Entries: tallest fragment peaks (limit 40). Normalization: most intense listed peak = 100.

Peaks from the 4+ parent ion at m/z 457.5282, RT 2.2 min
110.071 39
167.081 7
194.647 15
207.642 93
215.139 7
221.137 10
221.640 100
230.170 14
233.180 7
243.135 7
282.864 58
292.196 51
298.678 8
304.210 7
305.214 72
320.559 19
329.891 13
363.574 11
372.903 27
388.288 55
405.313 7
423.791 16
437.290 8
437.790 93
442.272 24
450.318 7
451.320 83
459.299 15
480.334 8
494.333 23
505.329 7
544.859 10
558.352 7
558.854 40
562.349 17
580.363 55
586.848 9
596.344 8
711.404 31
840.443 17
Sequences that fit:
1) (tmtpro)-HK(tmtpro)LEMEK(tmtpro) (prob. 99%)
Modifications: a TMTpro tag on the N-terminus, a TMTpro tag on K2 and a TMTpro tag on K7
Theoretical neutral mass: 1826.0906 Da
Mass error: -3.8 ppm
Explained intensity: 63%
Cleavages seen: 6 of 6
Protein's organism: Homo sapiens
Neutral mass: 1826.084 Da
Order taken from the database: none
Assigned peaks:
ion	m/z
b1++	221.640
b2++	437.790
y1	451.320
cleaved tag	305.214
y2	580.363
b2+++	292.196
b4++	558.854
Imm-H	110.071
y3	711.404
b4+++	372.903
b1	442.272
b3++	494.333
y4	840.443
y2-H2O	562.349
b3+++	329.891
int. LE-CO	215.139
int. LE	243.135

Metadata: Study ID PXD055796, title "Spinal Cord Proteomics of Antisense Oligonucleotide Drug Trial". Sample species: Homo sapiens. Sample conditions: run type: fraction series; material: spinal cord tissue; extract: high-pH reversed-phase peptide fraction; fraction: 05. Proteins were cut into peptides with trypsin. Spectra were acquired by HCD fragmentation; the instrument was Orbitrap Astral.